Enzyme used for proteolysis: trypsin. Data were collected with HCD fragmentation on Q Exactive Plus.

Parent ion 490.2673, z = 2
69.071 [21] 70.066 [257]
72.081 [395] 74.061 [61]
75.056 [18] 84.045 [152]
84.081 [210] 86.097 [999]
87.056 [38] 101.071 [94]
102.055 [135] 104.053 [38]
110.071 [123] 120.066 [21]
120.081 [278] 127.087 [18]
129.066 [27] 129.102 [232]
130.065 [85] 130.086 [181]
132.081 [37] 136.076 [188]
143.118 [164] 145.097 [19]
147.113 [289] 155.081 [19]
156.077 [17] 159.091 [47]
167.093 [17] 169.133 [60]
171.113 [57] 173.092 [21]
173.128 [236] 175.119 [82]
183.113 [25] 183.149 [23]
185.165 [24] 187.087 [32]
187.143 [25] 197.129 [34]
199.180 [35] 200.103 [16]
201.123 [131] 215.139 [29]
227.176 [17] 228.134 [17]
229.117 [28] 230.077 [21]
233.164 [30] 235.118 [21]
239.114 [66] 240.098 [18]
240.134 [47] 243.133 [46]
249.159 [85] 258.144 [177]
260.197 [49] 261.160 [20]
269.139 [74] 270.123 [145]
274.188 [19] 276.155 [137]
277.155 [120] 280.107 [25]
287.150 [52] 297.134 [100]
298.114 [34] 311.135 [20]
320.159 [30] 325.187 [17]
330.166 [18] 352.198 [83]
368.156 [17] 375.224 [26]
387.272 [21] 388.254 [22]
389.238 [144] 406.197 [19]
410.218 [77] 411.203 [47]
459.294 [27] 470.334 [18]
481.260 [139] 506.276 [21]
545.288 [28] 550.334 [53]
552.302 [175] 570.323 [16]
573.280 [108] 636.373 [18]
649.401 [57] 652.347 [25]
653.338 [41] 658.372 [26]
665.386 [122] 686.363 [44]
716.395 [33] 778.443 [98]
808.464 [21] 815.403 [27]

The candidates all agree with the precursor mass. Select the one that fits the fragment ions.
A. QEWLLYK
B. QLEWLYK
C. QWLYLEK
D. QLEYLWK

Pick C, QWLYLEK. Matched b and y ions per candidate: 1 for A, 1 for B, 5 for C and 1 for D.

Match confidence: confident, 99%
Explained peaks: 86.097 immonium L/I; 147.113 y1; 129.102 y1-H2O; 84.081 immonium K-NH3; 136.076 immonium Y; 130.086 y1-NH3; 258.144 y2-H2O; 552.302 y4; 84.045 immonium E-H2O; 389.238 y3; 481.260 precursor-H2O^2; 276.155 y2; 102.055 immonium E; 665.386 y5; 573.280 b4-H2O; 297.134 b2-H2O; 101.071 a1; 410.218 b3-H2O; 287.150 a2; 159.091 immonium W; 411.203 b3-NH3; 686.363 b5-H2O; 815.403 b6-H2O; 406.197 internal YLE